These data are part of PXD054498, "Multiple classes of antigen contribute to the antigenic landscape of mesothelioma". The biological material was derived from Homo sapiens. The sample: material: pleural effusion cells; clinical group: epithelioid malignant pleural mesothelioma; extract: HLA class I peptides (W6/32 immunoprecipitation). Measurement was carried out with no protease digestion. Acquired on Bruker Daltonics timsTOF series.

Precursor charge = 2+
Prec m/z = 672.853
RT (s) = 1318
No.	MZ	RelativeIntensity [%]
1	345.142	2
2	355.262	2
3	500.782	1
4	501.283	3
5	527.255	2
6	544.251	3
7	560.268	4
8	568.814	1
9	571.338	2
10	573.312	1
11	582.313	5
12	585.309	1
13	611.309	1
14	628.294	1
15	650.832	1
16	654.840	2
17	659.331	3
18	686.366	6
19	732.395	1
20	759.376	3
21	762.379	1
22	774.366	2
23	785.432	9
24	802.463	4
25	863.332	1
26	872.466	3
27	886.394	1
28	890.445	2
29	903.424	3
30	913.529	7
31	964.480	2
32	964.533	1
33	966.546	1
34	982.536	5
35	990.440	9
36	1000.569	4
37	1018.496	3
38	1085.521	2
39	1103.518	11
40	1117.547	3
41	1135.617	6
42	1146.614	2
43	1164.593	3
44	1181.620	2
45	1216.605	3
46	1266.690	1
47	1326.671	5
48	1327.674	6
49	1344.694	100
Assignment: KLLSEDVKSYY
Assignment confidence: 0.99
Mods: none | Molecular formula: C62H97N13O20 | Monoisotopic mass: 1343.6973 Da | Share of listed intensity explained: 73% | Cleavages seen: 9 of 10 | Neutral mass: 1343.691 Da | Residues whose order the peaks leave open: S4-E5
Peak labels:
345.142,y2
355.262,b3
500.782,b9^2+
560.268,y4
571.338,b5
573.312,b10-H2O^2+
582.313,b10^2+
659.331,y5
686.366,b6
774.366,y6
785.432,b7
886.394,y7-NH3
913.529,b8
982.536,b9-H2O
990.440,y8
1000.569,b9
1085.521,y9-H2O
1103.518,y9
1146.614,b10-NH3
1216.605,y10
1344.694,p